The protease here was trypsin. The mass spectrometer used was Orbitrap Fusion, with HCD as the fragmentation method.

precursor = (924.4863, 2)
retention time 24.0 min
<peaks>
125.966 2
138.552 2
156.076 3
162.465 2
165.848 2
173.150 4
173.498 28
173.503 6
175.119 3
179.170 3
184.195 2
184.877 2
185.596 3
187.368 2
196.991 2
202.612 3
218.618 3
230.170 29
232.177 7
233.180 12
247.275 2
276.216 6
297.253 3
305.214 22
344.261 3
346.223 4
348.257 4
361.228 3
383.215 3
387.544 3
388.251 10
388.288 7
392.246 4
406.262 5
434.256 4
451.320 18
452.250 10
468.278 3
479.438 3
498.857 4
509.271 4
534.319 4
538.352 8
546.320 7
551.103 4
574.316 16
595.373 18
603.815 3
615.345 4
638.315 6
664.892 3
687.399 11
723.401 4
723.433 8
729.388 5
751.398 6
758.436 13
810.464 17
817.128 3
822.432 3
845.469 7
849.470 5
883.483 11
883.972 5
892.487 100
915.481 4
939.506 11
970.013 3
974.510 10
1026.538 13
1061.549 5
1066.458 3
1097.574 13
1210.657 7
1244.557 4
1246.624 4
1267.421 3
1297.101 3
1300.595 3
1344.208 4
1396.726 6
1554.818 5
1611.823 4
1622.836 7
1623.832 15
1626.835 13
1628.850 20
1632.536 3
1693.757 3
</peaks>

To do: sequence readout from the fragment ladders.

Precursor at m/z 924.4863 and 2+, hence neutral mass 1846.958 Da.

y series, C-terminal residue first, counted from water plus a proton (19.018):
y1 451.320: +432.302 = K(+304.21)
y2 538.352: +87.032 = S
y3 595.373: +57.021 = G
y4 723.433: +128.060 = Q
y5 810.464: +87.031 = S
y6 939.506: +129.042 = E
y7 1026.538: +87.032 = S
y8 1097.574: +71.036 = A
y9 1210.657: +113.083 = L/I
y? 1396.726: +186.069 = a mass that would fit W, or A + D, or E + G
What is left from the last y ion to MH+: 451.24 = M(+15.99) with the terminal +304.21

b ions, from the N-terminus, starting at a proton (1.007):
b1 452.250: +451.243 = M(+15.99) with the terminal +304.21
b2 509.271: +57.021 = G
b3 638.315: +129.044 = E
b4 751.398: +113.083 = L/I
b5 822.432: +71.034 = A

The spectrum matches (+304.21)-M(+15.99)GELASESQGSK(+304.21), whose calculated mass is 1846.959 Da. These steps cannot tell L from I.

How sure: 0.99
Peak identities:
451.320 y1
538.352 y2
595.373 y3
723.433 y4
810.464 y5
939.506 y6
1026.538 y7
1097.574 y8
1210.657 y9
1396.726 y11
452.250 b1
509.271 b2
638.315 b3
751.398 b4
822.432 b5
574.316 b3-CH4SO
687.399 b4-CH4SO
758.436 b5-CH4SO
845.469 b6-CH4SO
974.510 b7-CH4SO
1061.549 b8-CH4SO
1246.624 b10-CH4SO
723.401 a4
892.487 parent-CH4SO 2+
915.481 parent-H2O 2+
305.214 tag ion